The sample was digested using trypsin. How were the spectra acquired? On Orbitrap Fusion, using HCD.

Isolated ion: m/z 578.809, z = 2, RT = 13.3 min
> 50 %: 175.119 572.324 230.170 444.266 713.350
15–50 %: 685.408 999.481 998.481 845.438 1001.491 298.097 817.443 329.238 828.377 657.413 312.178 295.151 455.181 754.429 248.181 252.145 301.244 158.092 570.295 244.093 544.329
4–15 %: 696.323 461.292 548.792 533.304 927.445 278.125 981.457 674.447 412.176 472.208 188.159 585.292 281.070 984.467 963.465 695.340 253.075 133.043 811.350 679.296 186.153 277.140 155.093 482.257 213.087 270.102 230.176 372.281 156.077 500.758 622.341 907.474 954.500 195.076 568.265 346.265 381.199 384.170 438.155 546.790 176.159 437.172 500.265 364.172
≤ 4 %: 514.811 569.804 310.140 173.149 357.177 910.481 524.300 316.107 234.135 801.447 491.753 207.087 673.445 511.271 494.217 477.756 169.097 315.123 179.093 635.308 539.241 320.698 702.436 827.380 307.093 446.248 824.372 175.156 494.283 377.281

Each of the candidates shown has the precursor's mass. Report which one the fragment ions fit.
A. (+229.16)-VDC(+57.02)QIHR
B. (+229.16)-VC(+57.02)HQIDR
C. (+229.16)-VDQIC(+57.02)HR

Option C.

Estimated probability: 99%
Assigned peaks: 175.119 (y1), 312.178 (y2), 472.208 (y3), 585.292 (y4), 713.350 (y5), 357.177 (y5^2+), 828.377 (y6), 329.238 (b1), 444.266 (b2), 572.324 (b3), 685.408 (b4), 845.438 (b5), 491.753 (b6^2+), 158.092 (y1-NH3), 295.151 (y2-NH3), 455.181 (y3-NH3), 568.265 (y4-NH3), 696.323 (y5-NH3), 811.350 (y6-NH3), 301.244 (a1), 544.329 (a3), 657.413 (a4), 817.443 (a5), 569.804 (prec-H2O^2+), 570.295 (prec-NH3^2+), 244.093 (internal DQ), 270.102 (internal C(+57.02)H-CO), 298.097 (internal C(+57.02)H), 539.241 (internal QIC(+57.02)H), 133.043 (imm C(cam)), 230.170 (whole tag)